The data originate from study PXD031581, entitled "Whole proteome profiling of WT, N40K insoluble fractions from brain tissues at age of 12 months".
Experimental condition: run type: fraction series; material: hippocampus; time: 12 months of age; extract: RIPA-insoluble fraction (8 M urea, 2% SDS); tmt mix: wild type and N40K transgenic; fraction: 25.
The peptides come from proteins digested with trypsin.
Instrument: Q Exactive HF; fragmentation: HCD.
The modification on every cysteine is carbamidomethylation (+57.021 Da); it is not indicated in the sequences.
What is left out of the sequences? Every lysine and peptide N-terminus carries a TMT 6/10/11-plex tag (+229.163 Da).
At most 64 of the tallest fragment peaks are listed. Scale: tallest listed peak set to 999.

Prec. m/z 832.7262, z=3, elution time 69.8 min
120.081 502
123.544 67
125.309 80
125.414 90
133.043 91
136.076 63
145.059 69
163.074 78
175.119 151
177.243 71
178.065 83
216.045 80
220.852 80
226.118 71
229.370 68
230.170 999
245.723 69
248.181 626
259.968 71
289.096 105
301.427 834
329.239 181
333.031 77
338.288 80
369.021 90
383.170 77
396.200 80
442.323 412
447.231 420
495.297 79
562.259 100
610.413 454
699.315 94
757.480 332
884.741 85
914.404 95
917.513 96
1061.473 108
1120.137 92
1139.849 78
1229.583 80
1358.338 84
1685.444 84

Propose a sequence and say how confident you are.
VIPAFM(ox)CQAGDFTNHN(deam)GTGGR [secure]

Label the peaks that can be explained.
120.081 -> imm F, 133.043 -> imm C(cam), 175.119 -> y(1), 230.170 -> intact tag, 329.239 -> b(1), 442.323 -> b(2), 447.231 -> y(5), 562.259 -> y(6), 610.413 -> b(4), 699.315 -> y(7), 757.480 -> b(5), 914.404 -> y(9), 1061.473 -> y(10)

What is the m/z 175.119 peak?
m/z 175.119: y(1), the last residue (R), charge 1+.